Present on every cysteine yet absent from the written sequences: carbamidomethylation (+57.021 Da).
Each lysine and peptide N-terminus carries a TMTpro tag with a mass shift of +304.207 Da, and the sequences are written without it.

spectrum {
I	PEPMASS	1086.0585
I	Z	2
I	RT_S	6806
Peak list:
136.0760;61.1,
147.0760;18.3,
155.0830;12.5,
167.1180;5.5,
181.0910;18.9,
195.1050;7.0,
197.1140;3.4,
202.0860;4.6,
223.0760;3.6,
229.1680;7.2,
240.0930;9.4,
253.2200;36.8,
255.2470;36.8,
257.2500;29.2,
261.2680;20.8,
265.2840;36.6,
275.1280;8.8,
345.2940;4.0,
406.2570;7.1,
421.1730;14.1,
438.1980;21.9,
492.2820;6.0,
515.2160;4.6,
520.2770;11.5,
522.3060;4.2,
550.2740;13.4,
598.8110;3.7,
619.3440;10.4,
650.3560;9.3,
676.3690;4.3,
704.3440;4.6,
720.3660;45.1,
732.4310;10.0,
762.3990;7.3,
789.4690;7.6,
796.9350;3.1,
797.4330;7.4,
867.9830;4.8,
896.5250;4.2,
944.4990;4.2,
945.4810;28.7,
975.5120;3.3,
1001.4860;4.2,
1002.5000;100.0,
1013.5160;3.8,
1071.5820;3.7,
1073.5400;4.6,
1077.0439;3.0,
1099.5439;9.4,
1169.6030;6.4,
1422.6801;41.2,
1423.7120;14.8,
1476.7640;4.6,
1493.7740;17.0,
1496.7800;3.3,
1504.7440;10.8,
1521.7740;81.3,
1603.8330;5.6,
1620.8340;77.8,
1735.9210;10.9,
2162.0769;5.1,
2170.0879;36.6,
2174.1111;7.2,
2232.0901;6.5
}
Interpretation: TGPCPQGPPPEVVIYQQ
Match confidence: firm, 99%
Modifications: only the fixed ones | Calculated mass: 2170.1053 Da | Precursor error: -1.3 ppm | Matched intensity: 58% | Backbone bonds with an ion: 11 of 16 | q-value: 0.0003 | From protein: Prostaglandin reductase 1 (Ptgr1, A0A8C2LI73) | Precursor neutral mass: 2170.102 Da | Specificity: one end was not made by the enzyme | Order not shown by the fragments: G2-C4, P5-Q6, P10-E11, Y15-Q16
Peak labels: {"136.0760": "immonium Y", "147.0760": "y1", "155.0830": "int GP", "406.2570": "b1", "421.1730": "y3-NH3", "438.1980": "y3", "520.2770": "int PPPEV", "619.3440": "int PPPEVV", "650.3560": "y5", "720.3660": "b4", "945.4810": "b6", "975.5120": "y8", "1002.5000": "b7", "1077.0439": "precursor-H2O++", "1099.5439": "b8", "1169.6030": "y10", "1422.6801": "b11", "1493.7740": "a12", "1504.7440": "b12-NH3", "1521.7740": "b12", "1603.8330": "b13-NH3", "1620.8340": "b13"}

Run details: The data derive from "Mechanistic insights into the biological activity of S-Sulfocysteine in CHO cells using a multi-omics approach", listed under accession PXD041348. Organism of origin: Cricetulus griseus. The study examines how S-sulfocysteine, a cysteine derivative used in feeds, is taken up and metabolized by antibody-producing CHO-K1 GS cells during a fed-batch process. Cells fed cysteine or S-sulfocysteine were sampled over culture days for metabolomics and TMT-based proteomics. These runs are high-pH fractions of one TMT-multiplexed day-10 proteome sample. Recorded for this sample: run type: fraction series; strain: CHO-K1 GS; material: cells; extract: tryptic peptides, high pH reversed-phase fraction; fraction: fraction 2. The peptides come from proteins digested with trypsin. Run on timsTOF Pro.